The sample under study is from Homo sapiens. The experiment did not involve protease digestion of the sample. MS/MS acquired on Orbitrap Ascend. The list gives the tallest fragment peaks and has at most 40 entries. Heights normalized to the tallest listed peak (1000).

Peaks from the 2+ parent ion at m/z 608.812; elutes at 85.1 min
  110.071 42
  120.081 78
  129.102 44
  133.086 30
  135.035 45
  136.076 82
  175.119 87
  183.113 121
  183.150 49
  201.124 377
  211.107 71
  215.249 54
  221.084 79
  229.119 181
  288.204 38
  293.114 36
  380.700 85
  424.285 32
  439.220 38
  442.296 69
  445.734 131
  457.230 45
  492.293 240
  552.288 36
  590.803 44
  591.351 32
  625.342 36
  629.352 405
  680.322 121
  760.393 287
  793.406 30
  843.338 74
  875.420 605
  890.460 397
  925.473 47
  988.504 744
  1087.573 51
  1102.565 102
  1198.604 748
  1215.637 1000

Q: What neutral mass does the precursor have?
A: The expression (m/z − 1.00728) × 2 evaluates to 1215.609 Da.

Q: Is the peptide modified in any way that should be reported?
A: No, none.

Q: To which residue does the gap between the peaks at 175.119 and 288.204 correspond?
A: Difference 113.085, in line with leucine or isoleucine (L/I) (residue mass 113.084).

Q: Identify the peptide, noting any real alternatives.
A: EVLDMHGFLR
Est. probability: 0.99

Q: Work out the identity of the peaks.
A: [(175.119, "y1"), (288.204, "y2"), (492.293, "y4"), (629.352, "y5"), (760.393, "y6"), (380.700, "y6^2"), (875.420, "y7"), (988.504, "y8"), (1087.573, "y9"), (229.119, "b2"), (457.230, "b4"), (211.107, "b2-18"), (439.220, "b4-18"), (201.124, "a2"), (110.071, "Imm-H"), (120.081, "Imm-F")]